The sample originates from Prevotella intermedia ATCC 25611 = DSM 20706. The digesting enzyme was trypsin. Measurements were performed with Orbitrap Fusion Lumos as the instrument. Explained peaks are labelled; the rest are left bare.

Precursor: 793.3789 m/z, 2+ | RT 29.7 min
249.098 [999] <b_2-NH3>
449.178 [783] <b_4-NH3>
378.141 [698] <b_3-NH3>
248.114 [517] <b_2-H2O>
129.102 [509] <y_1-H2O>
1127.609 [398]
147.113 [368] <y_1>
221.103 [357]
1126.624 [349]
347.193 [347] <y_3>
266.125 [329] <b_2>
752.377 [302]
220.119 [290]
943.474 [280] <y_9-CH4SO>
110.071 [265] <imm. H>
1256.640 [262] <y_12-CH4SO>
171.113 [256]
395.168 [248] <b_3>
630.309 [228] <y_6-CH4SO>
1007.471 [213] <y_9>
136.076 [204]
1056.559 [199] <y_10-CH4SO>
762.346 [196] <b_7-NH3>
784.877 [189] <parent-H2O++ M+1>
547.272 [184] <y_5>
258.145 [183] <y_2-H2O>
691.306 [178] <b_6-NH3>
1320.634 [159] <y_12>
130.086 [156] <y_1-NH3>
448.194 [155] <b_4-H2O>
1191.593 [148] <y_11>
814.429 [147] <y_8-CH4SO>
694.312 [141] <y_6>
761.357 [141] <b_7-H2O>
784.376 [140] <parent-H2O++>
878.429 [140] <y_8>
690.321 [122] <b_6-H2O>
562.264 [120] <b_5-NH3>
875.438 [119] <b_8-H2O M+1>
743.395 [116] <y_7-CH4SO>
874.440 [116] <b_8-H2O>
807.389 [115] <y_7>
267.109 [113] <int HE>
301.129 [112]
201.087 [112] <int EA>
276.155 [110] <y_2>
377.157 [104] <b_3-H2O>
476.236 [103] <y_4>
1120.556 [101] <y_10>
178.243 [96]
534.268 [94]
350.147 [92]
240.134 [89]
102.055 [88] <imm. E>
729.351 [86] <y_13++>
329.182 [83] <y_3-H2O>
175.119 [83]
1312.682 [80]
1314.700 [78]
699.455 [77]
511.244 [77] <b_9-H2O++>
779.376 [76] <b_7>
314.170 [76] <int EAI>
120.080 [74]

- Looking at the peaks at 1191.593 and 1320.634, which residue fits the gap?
  With a residue mass of 129.043, glutamate (E) matches the gap of 129.041.

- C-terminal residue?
  Lysine, i.e. K.

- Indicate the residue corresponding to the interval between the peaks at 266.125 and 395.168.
  The match is glutamate (E): gap 129.043, residue mass 129.043.

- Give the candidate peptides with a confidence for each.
  1) QHEAIEALM[+15.9949]AEAEK (0.99)

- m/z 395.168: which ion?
  Assignment for m/z 395.168: b_3, i.e. the first 3 residues (QHE), charge 1+.

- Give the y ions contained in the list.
  y1, y2, y3, y4, y5, y6, y7, y8, y9, y10, y11, y12 and y13.